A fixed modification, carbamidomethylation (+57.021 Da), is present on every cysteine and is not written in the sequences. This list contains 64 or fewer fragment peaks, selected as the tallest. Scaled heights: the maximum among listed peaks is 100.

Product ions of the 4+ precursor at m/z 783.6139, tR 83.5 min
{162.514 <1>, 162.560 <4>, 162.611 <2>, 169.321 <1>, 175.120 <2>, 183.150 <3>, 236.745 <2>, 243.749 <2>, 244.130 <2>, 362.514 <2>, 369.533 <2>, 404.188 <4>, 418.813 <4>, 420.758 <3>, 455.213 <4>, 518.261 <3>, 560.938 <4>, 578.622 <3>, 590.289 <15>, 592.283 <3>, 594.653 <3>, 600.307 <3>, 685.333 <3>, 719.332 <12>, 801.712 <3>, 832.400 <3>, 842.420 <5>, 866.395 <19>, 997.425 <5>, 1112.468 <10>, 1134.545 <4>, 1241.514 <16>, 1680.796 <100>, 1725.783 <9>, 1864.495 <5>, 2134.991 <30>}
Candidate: KEEFQKEHPDVQGQPIEDMFESVNDR
Certainty: 0.90
Modified residues: none | Molecular formula: C134H203N37O48S | Theoretical neutral mass: 3130.4302 Da | Intensity explained: 76% | Precursor neutral mass: 3130.426 Da
Annotation:
{162.514 <1> "n/a", 162.560 <4> "n/a", 162.611 <2> "n/a", 169.321 <1> "n/a", 175.120 <2> "y1", 183.150 <3> "n/a", 236.745 <2> "n/a", 243.749 <2> "n/a", 244.130 <2> "n/a", 362.514 <2> "n/a", 369.533 <2> "n/a", 404.188 <4> "y3", 418.813 <4> "n/a", 420.758 <3> "n/a", 455.213 <4> "internal-PIED", 518.261 <3> "n/a", 560.938 <4> "b14^3", 578.622 <3> "n/a", 590.289 <15> "y5", 592.283 <3> "n/a", 594.653 <3> "n/a", 600.307 <3> "n/a", 685.333 <3> "n/a", 719.332 <12> "y6", 801.712 <3> "n/a", 832.400 <3> "b14-17^2", 842.420 <5> "n/a", 866.395 <19> "y7", 997.425 <5> "y8", 1112.468 <10> "y9", 1134.545 <4> "n/a", 1241.514 <16> "y10", 1680.796 <100> "b14", 1725.783 <9> "n/a", 1864.495 <5> "n/a", 2134.991 <30> "b18"}

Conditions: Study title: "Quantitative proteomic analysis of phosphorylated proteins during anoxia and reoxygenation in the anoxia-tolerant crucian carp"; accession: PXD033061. Sample species: Carassius carassius. Sample conditions: material: brain; extract: phosphopeptides (TiO2 enrichment). Protease for the digest: trypsin. The measurements were made on Q Exactive.